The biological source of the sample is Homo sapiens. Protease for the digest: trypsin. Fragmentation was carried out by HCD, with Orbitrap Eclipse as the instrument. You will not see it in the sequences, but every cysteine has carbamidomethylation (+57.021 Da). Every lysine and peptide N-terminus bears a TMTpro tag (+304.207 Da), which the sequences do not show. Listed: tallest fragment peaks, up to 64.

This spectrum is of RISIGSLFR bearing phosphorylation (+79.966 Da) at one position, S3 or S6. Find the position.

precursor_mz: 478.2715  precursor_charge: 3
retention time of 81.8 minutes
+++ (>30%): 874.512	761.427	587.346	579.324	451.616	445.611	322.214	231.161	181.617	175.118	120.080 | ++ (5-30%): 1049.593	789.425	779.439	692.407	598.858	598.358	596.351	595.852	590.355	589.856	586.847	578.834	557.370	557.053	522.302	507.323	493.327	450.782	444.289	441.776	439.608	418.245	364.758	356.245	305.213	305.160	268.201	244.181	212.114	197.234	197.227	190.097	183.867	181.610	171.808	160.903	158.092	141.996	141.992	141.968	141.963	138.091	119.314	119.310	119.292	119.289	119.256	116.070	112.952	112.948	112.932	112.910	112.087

It is on S3, making the peptide RIS[Phospho]IGSLFR. Ion evidence (y4 at 522.302, y5 at 579.324 and y6 at 692.407) fits S3, not S6.

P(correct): 99%
Interpreted peaks: 445.61 -> p-H3PO4 3+ | 579.32 -> y5 | 231.16 -> b1 2+ | 175.12 -> y1 | 322.21 -> b3-H3PO4 2+ | 120.08 -> imm. F | 761.43 -> y7-H3PO4 | 874.51 -> y8-H3PO4 | 450.78 -> b6-H3PO4 2+ | 692.41 -> y6 | 305.16 -> y2-NH3 | 158.09 -> y1-NH3 | 507.32 -> b7-H3PO4 2+ | 522.30 -> y4 | 557.37 -> b2-NH3 | 305.21 -> whole tag | 418.25 -> y3-NH3 | 112.09 -> imm. R-NH3